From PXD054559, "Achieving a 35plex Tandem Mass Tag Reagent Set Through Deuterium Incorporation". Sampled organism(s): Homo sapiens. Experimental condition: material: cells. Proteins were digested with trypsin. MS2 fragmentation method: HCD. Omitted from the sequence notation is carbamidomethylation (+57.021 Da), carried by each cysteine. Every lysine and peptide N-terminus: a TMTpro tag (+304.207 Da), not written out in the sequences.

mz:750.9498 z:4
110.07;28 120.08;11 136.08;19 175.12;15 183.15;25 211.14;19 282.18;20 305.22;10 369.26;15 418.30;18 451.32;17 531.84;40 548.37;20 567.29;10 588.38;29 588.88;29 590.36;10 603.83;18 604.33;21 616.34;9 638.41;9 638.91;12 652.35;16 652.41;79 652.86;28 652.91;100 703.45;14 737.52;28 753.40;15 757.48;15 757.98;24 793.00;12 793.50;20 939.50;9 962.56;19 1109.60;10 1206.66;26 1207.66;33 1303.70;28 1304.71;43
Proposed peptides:
* KPPMLQPLALPPGLSVHQALER: 99%
Molecular formula: C125[13C]14H232N32[15N]4O34S; Mass error: +3.2 ppm; Matched intensity: 81%; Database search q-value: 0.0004; Source protein: Phosphoribosylformylglycinamidine synthase (PFAS, O15067); Organism: Homo sapiens; Residues the ladder does not order: P2-M4, P7-L8, G13-L14, S15-V16, Q18-E21
Fragment matches:
110.07;28[imm H] 120.08;11[unassigned] 136.08;19[unassigned] 175.12;15[y1] 183.15;25[int. PL-CO] 211.14;19[int. PL] 282.18;20[int. PLA] 305.22;10[whole tag] 369.26;15[b1++] 418.30;18[unassigned] 451.32;17[unassigned] 531.84;40[b4++] 548.37;20[unassigned] 567.29;10[int. PPMLQ] 588.38;29[b5++] 588.88;29[b5++ iso1] 590.36;10[unassigned] 603.83;18[y11++] 604.33;21[y11++ iso1] 616.34;9[y5] 638.41;9[unassigned] 638.91;12[unassigned] 652.35;16[y12++] 652.41;79[b6++] 652.86;28[unassigned] 652.91;100[b6++ iso1] 703.45;14[unassigned] 737.52;28[b1] 753.40;15[y6] 757.48;15[b8++] 757.98;24[b8++ iso1] 793.00;12[b9++] 793.50;20[b9++ iso1] 939.50;9[y8] 962.56;19[unassigned] 1109.60;10[y10] 1206.66;26[y11] 1207.66;33[y11 iso1] 1303.70;28[y12] 1304.71;43[y12 iso1]